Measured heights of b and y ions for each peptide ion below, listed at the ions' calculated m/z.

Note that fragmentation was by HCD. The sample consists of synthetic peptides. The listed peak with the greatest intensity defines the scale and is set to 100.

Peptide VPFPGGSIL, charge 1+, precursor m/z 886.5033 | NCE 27
197.128 / 4 b(2)
344.197 / 2 b(3)
441.250 / 2 b(4)
498.271 / 3 b(5)
543.314 / 100 y(6)
555.293 / 5 b(6)
642.325 / 10 b(7)
690.382 / 22 y(7)
755.409 / 23 b(8)
787.435 / 19 y(8)

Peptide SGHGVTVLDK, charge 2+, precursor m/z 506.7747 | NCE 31
145.061 / 1 b(2)
147.113 / 27 y(1)
262.140 / 39 y(2)
282.120 / 27 b(3)
339.141 / 13 b(4)
375.224 / 17 y(3)
434.748 / 100 y(8)^2+
438.210 / 16 b(5)
463.259 / 15 y(9)^2+
539.257 / 10 b(6)
575.340 / 12 y(5)
638.326 / 18 b(7)
674.408 / 8 y(6)
731.430 / 56 y(7)
751.410 / 9 b(8)
866.437 / 9 b(9)
868.489 / 2 y(8)

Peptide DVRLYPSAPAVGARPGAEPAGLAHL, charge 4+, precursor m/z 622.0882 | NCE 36
132.102 / 16 y(1)
215.103 / 5 b(2)
269.161 / 100 y(2)
291.174 / 2 y(6)^2+
324.179 / 3 b(5)^2+
339.700 / 23 y(7)^2+
340.198 / 34 y(3)
371.204 / 7 b(3)
372.706 / 8 b(6)^2+
416.222 / 5 b(7)^2+
439.740 / 1 y(9)^2+
451.740 / 11 b(8)^2+
453.282 / 4 y(4)
484.288 / 10 b(4)
485.269 / 6 b(14)^3+
500.267 / 11 b(9)^2+
510.303 / 13 y(5)
516.777 / 3 y(11)^2+
528.627 / 56 y(17)^3+
535.785 / 2 b(10)^2+
581.341 / 7 y(6)
585.319 / 3 b(11)^2+
594.828 / 3 y(12)^2+
613.830 / 2 b(12)^2+
630.346 / 12 y(13)^2+
647.351 / 44 b(5)
649.349 / 4 b(13)^2+
658.857 / 89 y(14)^2+
659.350 / 64 b(20)^3+
678.393 / 24 y(7)
708.391 / 87 y(15)^2+
727.399 / 7 b(14)^2+
743.910 / 57 y(16)^2+
744.404 / 47 b(6)
792.436 / 55 y(17)^2+
804.436 / 3 b(16)^2+
807.436 / 3 y(8)
827.955 / 2 y(18)^2+
831.436 / 25 b(7)
871.471 / 3 y(19)^2+
878.473 / 3 y(9)
902.473 / 80 b(8)
904.476 / 17 b(18)^2+
988.521 / 5 b(20)^2+
1032.547 / 5 y(11)
1070.563 / 8 b(10)
1316.707 / 3 y(14)

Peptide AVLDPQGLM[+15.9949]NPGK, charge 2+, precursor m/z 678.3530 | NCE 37
147.113 / 9 y(1)
171.113 / 100 b(2)
204.134 / 10 y(2)
284.197 / 10 b(3)
301.187 / 59 y(3)
338.178 / 1 y(6)^2+
399.224 / 7 b(4)
415.230 / 20 y(4)
430.718 / 3 y(8)^2+
479.245 / 54 y(9)^2+
496.277 / 2 b(5)
536.758 / 1 y(10)^2+
562.265 / 16 y(5)
593.300 / 13 y(11)^2+
624.335 / 3 b(6)
675.349 / 7 y(6)
681.357 / 1 b(7)
732.371 / 46 y(7)
860.429 / 11 y(8)
957.482 / 47 y(9)
1055.519 / 1 b(10)
1072.509 / 7 y(10)
1185.593 / 3 y(11)

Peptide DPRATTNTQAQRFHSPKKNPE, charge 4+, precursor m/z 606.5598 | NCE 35
148.060 / 19 y(1)
213.087 / 4 b(2)
244.129 / 1 y(4)^2+
245.113 / 100 y(2)
271.140 / 1 b(5)^2+
308.177 / 2 y(5)^2+
356.703 / 32 y(6)^2+
359.156 / 11 y(3)
369.188 / 1 b(3)
378.685 / 2 b(7)^2+
400.219 / 24 y(7)^2+
429.209 / 6 b(8)^2+
440.225 / 2 b(4)
456.577 / 1 y(11)^3+
468.749 / 2 y(8)^2+
480.257 / 3 y(12)^3+
487.251 / 9 y(4)
493.239 / 1 b(9)^2+
522.943 / 4 y(13)^3+
542.283 / 4 y(9)^2+
556.625 / 7 y(14)^3+
594.640 / 2 y(15)^3+
620.333 / 2 y(10)^2+
628.322 / 3 y(16)^3+
684.363 / 8 y(11)^2+
689.028 / 28 b(18)^3+
712.399 / 26 y(6)
719.881 / 28 y(12)^2+
727.042 / 3 b(19)^3+
744.371 / 4 b(13)^2+
783.910 / 11 y(13)^2+
799.431 / 10 y(7)
834.434 / 6 y(14)^2+
856.417 / 2 b(15)^2+
857.411 / 2 b(8)

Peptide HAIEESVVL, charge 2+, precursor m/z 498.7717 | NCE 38
132.102 / 67 y(1)
209.103 / 100 b(2)
231.170 / 36 y(2)
322.187 / 52 b(3)
334.156 / 6 b(6)^2+
433.224 / 6 b(8)^2+
451.230 / 43 b(4)
580.273 / 49 b(5)
667.305 / 77 b(6)
766.373 / 16 b(7)

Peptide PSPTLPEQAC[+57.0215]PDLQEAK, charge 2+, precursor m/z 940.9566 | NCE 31
147.113 / 4 y(1)
185.092 / 15 b(2)
218.150 / 12 y(2)
282.145 / 4 b(3)
347.193 / 5 y(3)
383.193 / 34 b(4)
475.251 / 7 y(4)
496.277 / 30 b(5)
588.335 / 20 y(5)
693.322 / 30 y(12)^2+
703.362 / 1 y(6)
722.372 / 2 b(7)
749.864 / 12 y(13)^2+
800.415 / 39 y(7)
848.914 / 30 y(15)^2+
850.430 / 2 b(8)
892.430 / 4 y(16)^2+
921.468 / 4 b(9)
960.445 / 23 y(8)
1031.483 / 18 y(9)
1081.498 / 2 b(10)
1159.541 / 8 y(10)
1288.584 / 5 y(11)
1293.578 / 1 b(12)
1385.637 / 100 y(12)
1498.721 / 4 y(13)

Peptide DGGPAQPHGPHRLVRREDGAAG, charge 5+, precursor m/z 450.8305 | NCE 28
147.076 / 2 y(2)
173.056 / 17 b(2)
230.077 / 5 b(3)
327.130 / 1 b(4)
398.167 / 2 b(5)
478.596 / 1 y(13)^3+
497.603 / 9 y(14)^3+
543.289 / 6 y(15)^3+
575.640 / 100 y(16)^3+
618.326 / 23 y(17)^3+
642.005 / 41 y(18)^3+
674.356 / 9 y(19)^3+
745.900 / 1 y(14)^2+
862.956 / 1 y(16)^2+

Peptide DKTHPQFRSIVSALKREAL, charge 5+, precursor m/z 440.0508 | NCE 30
132.102 / 50 y(1)
203.139 / 5 y(2)
241.622 / 12 b(4)^2+
244.129 / 13 b(2)
308.692 / 8 y(5)^2+
345.177 / 4 b(3)
365.235 / 6 y(6)^2+
400.753 / 8 y(7)^2+
404.216 / 11 b(10)^3+
437.239 / 13 b(11)^3+
444.269 / 24 y(8)^2+
466.249 / 10 b(12)^3+
482.236 / 32 b(4)
488.283 / 38 y(4)
493.803 / 12 y(9)^2+
497.300 / 26 y(13)^3+
539.986 / 30 y(14)^3+
572.337 / 100 y(15)^3+
605.820 / 9 b(10)^2+
616.378 / 54 y(5)
618.023 / 8 y(16)^3+
655.354 / 9 b(11)^2+
698.870 / 11 b(12)^2+
745.446 / 8 y(13)^2+
800.499 / 9 y(7)
809.475 / 12 y(14)^2+
858.002 / 9 y(15)^2+
887.531 / 13 y(8)

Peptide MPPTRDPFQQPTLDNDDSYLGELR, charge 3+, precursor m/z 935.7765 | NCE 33
175.119 / 31 y(1)
229.101 / 19 b(2)
288.203 / 63 y(2)
294.179 / 10 y(5)^2+
326.153 / 11 b(3)
474.267 / 54 y(4)
535.758 / 11 b(9)^2+
583.302 / 9 b(5)
587.351 / 36 y(5)
599.787 / 9 b(10)^2+
698.329 / 46 b(6)
750.414 / 19 y(6)
795.382 / 9 b(7)
804.381 / 16 y(14)^2+
837.446 / 100 y(7)
942.450 / 49 b(8)
952.473 / 70 y(8)
1067.500 / 59 y(9)
1070.509 / 55 b(9)
1181.543 / 90 y(10)
1198.567 / 57 b(10)
1289.114 / 55 y(22)^2+
1295.620 / 7 b(11)
1296.570 / 90 y(11)
1337.641 / 12 y(23)^2+
1396.668 / 16 b(12)
1409.654 / 40 y(12)
1510.702 / 23 y(13)
1607.755 / 59 y(14)

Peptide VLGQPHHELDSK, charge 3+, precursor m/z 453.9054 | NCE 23
147.113 / 1 y(1)
213.160 / 13 b(2)
234.145 / 13 y(2)
270.181 / 1 b(3)
349.172 / 1 y(3)
364.682 / 1 y(6)^2+
398.240 / 1 b(4)
433.212 / 1 y(7)^2+
462.256 / 1 y(4)
481.738 / 19 y(8)^2+
506.272 / 1 b(9)^2+
545.767 / 1 y(9)^2+
563.786 / 7 b(10)^2+
574.278 / 100 y(10)^2+
591.298 / 1 y(5)
630.820 / 40 y(11)^2+
728.357 / 2 y(6)
865.416 / 1 y(7)
962.469 / 5 y(8)

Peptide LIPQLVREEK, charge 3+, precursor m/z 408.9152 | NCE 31
147.113 / 8 y(1)
227.175 / 16 b(2)
276.155 / 6 y(2)
330.687 / 1 y(5)^2+
387.229 / 5 y(6)^2+
405.198 / 1 y(3)
451.259 / 12 y(7)^2+
499.785 / 100 y(8)^2+
556.327 / 1 y(9)^2+
561.299 / 8 y(4)
660.367 / 25 y(5)
773.452 / 84 y(6)
901.510 / 47 y(7)

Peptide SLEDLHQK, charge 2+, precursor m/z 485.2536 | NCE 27
147.113 / 10 y(1)
201.123 / 55 b(2)
275.171 / 9 y(2)
330.166 / 5 b(3)
385.196 / 17 y(6)^2+
412.230 / 14 y(3)
441.738 / 19 y(7)^2+
445.193 / 7 b(4)
525.314 / 15 y(4)
640.341 / 30 y(5)
695.336 / 8 b(6)
769.384 / 100 y(6)
823.394 / 2 b(7)

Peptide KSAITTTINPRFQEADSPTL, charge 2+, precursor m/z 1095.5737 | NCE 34
132.102 / 2 y(1)
216.134 / 16 b(2)
233.150 / 34 y(2)
287.171 / 30 b(3)
330.202 / 100 y(3)
400.255 / 49 b(4)
417.234 / 28 y(4)
501.303 / 19 b(5)
602.351 / 18 b(6)
703.398 / 20 b(7)
729.907 / 4 b(13)^2+
732.341 / 3 y(7)
794.428 / 10 b(14)^2+
816.483 / 17 b(8)
829.947 / 9 b(15)^2+
887.460 / 46 b(16)^2+
930.525 / 16 b(9)
930.976 / 25 b(17)^2+
979.503 / 5 b(18)^2+
1030.026 / 10 b(19)^2+
1163.569 / 4 y(10)
1183.679 / 4 b(11)
1260.622 / 52 y(11)
1374.665 / 55 y(12)
1487.749 / 15 y(13)
1588.797 / 9 y(14)
1689.844 / 5 y(15)